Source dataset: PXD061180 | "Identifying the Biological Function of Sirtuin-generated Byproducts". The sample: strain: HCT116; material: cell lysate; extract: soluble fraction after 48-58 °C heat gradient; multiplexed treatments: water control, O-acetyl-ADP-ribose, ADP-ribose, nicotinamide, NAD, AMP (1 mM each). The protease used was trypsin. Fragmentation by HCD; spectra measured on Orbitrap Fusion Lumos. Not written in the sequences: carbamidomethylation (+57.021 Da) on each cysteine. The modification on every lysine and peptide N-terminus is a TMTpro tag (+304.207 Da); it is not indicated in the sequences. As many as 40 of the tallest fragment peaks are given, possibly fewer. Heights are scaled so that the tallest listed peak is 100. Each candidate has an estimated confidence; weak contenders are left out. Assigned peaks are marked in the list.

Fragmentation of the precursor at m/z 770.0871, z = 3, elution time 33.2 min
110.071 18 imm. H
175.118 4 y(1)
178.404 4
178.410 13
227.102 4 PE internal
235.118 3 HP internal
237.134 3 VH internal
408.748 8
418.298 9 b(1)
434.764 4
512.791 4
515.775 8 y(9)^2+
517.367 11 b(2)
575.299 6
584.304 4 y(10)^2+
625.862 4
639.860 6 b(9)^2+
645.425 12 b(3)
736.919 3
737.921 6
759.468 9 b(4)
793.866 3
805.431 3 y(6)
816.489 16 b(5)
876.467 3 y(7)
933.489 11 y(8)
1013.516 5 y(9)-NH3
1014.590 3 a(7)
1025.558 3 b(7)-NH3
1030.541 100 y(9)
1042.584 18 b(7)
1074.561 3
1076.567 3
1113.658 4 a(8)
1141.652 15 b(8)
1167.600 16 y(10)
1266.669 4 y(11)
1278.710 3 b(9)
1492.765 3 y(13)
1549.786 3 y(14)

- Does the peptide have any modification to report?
  No reportable modification.

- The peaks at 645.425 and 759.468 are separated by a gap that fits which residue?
  Delta = 114.043; match: asparagine (N) (residue mass 114.043).

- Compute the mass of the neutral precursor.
  Neutral mass: 2307.239 Da; formula: (m/z − 1.00728) × 3.

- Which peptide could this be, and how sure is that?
  LVQNGPEVHPGANFIQQR [99%]

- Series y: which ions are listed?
  y1, y6, y7, y8, y9, y10, y11, y13 and y14.

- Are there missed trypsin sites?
  No missed sites.

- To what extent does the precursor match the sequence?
  The mass error is -0.6 ppm, as the calculated m/z is 770.0876.